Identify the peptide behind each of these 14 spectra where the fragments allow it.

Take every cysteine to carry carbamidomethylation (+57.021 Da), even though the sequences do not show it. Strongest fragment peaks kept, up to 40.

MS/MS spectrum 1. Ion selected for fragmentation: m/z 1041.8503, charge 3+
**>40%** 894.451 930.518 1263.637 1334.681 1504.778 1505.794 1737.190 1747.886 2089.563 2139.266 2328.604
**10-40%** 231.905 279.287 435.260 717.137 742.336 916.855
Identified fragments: 930.52 = y10, 1263.64 = y13, 1334.68 = y14, 1504.78 = y16, 1505.79 = y16 13C
Assignment: [+42.0106]-SSSNSNSCSVVLLELGIAAFDGAGNAVASRK
Confidence: toss-up
Also possible: -

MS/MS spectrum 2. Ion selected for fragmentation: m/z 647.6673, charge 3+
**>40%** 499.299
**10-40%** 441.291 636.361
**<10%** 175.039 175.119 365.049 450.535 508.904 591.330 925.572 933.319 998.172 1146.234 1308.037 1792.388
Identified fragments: 175.12 = y1, 499.30 = y5, 636.36 = y6
Assignment: RLQGTGVTANCFHPGAVR
Confidence: toss-up
Also possible: -

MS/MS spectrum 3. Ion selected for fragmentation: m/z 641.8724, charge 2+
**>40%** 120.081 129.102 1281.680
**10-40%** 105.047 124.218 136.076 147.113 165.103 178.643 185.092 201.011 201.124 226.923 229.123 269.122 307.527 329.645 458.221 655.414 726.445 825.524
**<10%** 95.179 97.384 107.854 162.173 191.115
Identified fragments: 147.11 = y1, 655.41 = y6, 726.45 = y7, 825.52 = y8, 458.22 = b5, 129.10 = y1-H2O
Assignment: SSPSVVAPLLGQK
Confidence: very likely
Also possible: -
Intensity explained: 36%
Protein match: Aldo/keto reductase (NVIE_005970, A0A060HHH8)

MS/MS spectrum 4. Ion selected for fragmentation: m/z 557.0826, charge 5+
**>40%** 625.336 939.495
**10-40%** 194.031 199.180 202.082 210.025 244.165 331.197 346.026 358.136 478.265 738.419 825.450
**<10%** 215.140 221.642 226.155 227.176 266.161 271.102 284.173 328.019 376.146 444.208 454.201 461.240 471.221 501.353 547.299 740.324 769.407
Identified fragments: 284.17 = y2, 769.41 = y13 2+, 227.18 = b2, 266.16 = y2-H2O, 199.18 = a2
Assignment: ILATEHTAEFMENNNVKDVELVHK
Confidence: toss-up
Also possible: -

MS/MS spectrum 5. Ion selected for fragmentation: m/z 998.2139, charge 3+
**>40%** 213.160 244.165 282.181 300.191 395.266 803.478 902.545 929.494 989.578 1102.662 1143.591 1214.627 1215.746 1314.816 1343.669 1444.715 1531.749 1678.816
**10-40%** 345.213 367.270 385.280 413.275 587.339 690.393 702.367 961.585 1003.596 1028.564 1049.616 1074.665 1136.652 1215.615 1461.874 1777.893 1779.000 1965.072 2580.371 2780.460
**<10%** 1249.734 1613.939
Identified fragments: 244.17 = y2, 345.21 = y3, 587.34 = y5, 702.37 = y6, 929.49 = y8, 1028.56 = y9, 1143.59 = y10, 1214.63 = y11, 1343.67 = y12, 1444.72 = y13, 1531.75 = y14, 1678.82 = y15, 1777.89 = y16, 2580.37 = y23, 2780.46 = y25, 213.16 = b2, 300.19 = b3, 413.28 = b4, 989.58 = b9, 1102.66 = b10, 1215.75 = b11, 1314.82 = b12, 1461.87 = b13, 1779.00 = b16, 1965.07 = b18, 282.18 = b3-H2O, 395.27 = b4-H2O, 385.28 = a4, 961.59 = a9, 1074.67 = a10, 690.39 = int. PVKDHI
Assignment: LVSIPVKDHILVFSTEADVNLDELTPK
Confidence: near certain
Also possible: -
Intensity explained: 86%
Protein match: Uncharacterized protein (NVIE_025170, A0A060HTJ9)

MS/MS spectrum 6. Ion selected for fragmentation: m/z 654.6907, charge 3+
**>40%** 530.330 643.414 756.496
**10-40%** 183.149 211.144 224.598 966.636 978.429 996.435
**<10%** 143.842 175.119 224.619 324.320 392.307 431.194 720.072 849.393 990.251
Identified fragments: 175.12 = y1, 530.33 = y4, 643.41 = y5, 756.50 = y6, 966.64 = y8, 996.44 = b9, 978.43 = b9-H2O, 183.15 = int. PI-CO, 211.14 = int. PI, 431.19 = int. PGFE
Assignment: TPGFEYATEPIILELLR
Confidence: very likely
Also possible: -
Intensity explained: 80%
Protein match: Uncharacterized protein (NVIE_009300, A0A060HIK8)

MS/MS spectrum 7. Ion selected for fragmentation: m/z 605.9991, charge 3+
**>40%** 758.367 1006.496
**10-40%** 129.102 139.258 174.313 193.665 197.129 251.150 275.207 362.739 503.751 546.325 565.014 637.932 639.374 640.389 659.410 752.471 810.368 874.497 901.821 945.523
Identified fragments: 275.21 = y2, 546.33 = y5, 659.41 = y6, 874.50 = y8, 758.37 = b7, 129.10 = y1-H2O
Assignment: KTEAAEQIASQLGVDKK
Confidence: very likely
Also possible: -
Intensity explained: 37%
Protein match: 30S ribosomal protein S24e (rps24e, A0A060HRP0)

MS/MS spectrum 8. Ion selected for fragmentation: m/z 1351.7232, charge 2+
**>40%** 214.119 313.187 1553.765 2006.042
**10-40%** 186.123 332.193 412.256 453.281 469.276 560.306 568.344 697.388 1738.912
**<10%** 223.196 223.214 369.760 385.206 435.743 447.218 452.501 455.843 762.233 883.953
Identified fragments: 332.19 = y3, 447.22 = y4, 560.31 = y5, 1553.77 = y15, 1738.91 = y17, 2006.04 = y20, 214.12 = b2, 313.19 = b3, 412.26 = b4, 469.28 = b5, 568.34 = b6, 697.39 = b7, 186.12 = a2, 385.21 = int. VGVE, 453.28 = int. PGIGK
Assignment: NVVVGVEPGIGKPSGPTPTNEIIDNAK
Confidence: very likely
Also possible: -
Intensity explained: 90%
Protein match: Uncharacterized protein (NVIE_012010, A0A060HJK8)

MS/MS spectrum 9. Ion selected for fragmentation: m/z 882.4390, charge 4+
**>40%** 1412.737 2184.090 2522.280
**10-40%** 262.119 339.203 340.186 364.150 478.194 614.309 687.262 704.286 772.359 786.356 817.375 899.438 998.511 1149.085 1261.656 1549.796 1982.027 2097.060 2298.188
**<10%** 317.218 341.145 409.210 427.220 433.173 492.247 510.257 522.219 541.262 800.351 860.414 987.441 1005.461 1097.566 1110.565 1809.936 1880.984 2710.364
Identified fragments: 317.22 = y3, 614.31 = y5, 786.36 = y7, 899.44 = y8, 998.51 = y9, 1097.57 = y10, 1412.74 = y13, 1549.80 = y14, 1809.94 = y16, 1880.98 = y17, 1982.03 = y18, 2097.06 = y19, 2184.09 = y20, 1149.09 = y21 2+, 2522.28 = y23, 1261.66 = y23 2+, 2710.36 = y25, 364.15 = b3, 478.19 = b4, 704.29 = b6, 817.38 = b7, 1005.46 = b9, 687.26 = b6-NH3, 800.35 = b7-NH3, 987.44 = b9-H2O, 262.12 = int. FN, 339.20 = int. PQI, 340.19 = int. PEI, 341.15 = int. NPE, 427.22 = int. PEIS, 541.26 = int. PQISD
Assignment: TDFNPEISTPQISDTAFIHPFAVVIGDCHIGK
Confidence: near certain
Also possible: -
Intensity explained: 88%
Protein match: Carbonate dehydratase (NVIE_017960, A0A060HSC1)

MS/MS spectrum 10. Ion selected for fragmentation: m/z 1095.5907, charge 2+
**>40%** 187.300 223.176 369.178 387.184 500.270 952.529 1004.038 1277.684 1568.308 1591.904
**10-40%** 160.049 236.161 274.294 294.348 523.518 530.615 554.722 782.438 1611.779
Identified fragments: 952.53 = y8, 1277.68 = y11, 387.18 = b4, 500.27 = b5, 369.18 = b4-H2O
Assignment: DATVIVVTNPLDPM[+15.9949]TYLALK
Confidence: toss-up
Also possible: -

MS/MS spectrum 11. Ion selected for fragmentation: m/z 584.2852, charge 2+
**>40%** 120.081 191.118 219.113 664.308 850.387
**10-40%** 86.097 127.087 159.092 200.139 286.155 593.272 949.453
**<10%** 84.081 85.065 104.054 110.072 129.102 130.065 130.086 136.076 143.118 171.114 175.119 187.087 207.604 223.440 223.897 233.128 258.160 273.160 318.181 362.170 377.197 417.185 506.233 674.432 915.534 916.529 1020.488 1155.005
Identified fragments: 175.12 = y1, 377.20 = y3, 593.27 = y5, 664.31 = y6, 850.39 = y7, 949.45 = y8, 1020.49 = y9, 219.11 = b2, 318.18 = b3, 417.19 = y7-NH3 2+, 191.12 = a2, 143.12 = int. AV-CO, 171.11 = int. AV, 258.16 = int. VW-CO, 286.16 = int. VW, 104.05 = imm(M), 120.08 = imm(F), 159.09 = imm(W)
Assignment: FAVWASEMAR
Confidence: near certain
Also possible: -
Intensity explained: 80%
Protein match: Adenylosuccinate lyase (purB, A0A060HRD3)

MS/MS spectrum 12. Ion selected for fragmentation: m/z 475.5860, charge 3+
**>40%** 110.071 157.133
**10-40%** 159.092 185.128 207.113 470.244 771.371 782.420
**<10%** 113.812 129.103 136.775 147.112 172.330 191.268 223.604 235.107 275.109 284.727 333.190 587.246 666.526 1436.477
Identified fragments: 147.11 = y1, 333.19 = y2, 470.24 = y3, 782.42 = y7, 185.13 = b2, 771.37 = b8, 129.10 = y1-H2O, 157.13 = a2, 207.11 = int. SF-CO, 235.11 = int. SF, 110.07 = imm(H), 159.09 = imm(W)
Assignment: ALSFSHGAAIHWK
Confidence: near certain
Also possible: -
Intensity explained: 80%
Protein match: Ketol-acid reductoisomerase (NADP(+)) (ilvC, A0A060HPS6)

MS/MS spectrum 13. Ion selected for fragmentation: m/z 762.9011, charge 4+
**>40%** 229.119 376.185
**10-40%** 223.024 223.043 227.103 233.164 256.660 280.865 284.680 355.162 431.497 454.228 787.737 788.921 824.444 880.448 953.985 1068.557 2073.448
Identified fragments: 788.92 = y14 2+, 824.44 = y15 2+, 953.99 = y17 2+, 229.12 = b2, 376.19 = b3, 227.10 = int. PE, 355.16 = int. PEQ, 454.23 = int. PEQV
Assignment: LDFIVTPEQVMQAADGIDKDRAVFTLR
Confidence: toss-up
Also possible: -

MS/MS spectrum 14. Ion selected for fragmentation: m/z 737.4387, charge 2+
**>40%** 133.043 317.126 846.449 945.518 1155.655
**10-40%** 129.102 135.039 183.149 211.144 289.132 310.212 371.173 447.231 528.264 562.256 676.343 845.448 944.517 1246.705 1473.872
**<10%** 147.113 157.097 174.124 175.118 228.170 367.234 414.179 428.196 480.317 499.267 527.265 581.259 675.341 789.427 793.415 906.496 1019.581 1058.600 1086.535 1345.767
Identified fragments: 147.11 = y1, 581.26 = y5, 793.42 = y7, 906.50 = y8, 1019.58 = y9, 1246.71 = y12, 1345.77 = y13, 228.17 = b2, 129.10 = y1-H2O, 211.14 = b2-NH3, 1473.87 = precursor
Assignment: KVGAVILLVSSMEK
Confidence: very likely
Also possible: -
Intensity explained: 18%
Protein match: Putative glyoxalase/bleomycin resistance protein/dioxygenase (NVIE_003830, A0A060HGV2)

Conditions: The sample derives from Nitrososphaera viennensis EN76. The sample was digested using trypsin. Instrument of acquisition: Q Exactive Plus. Fragment m/z values are singly charged equivalents where a charge could be assigned, and as recorded otherwise.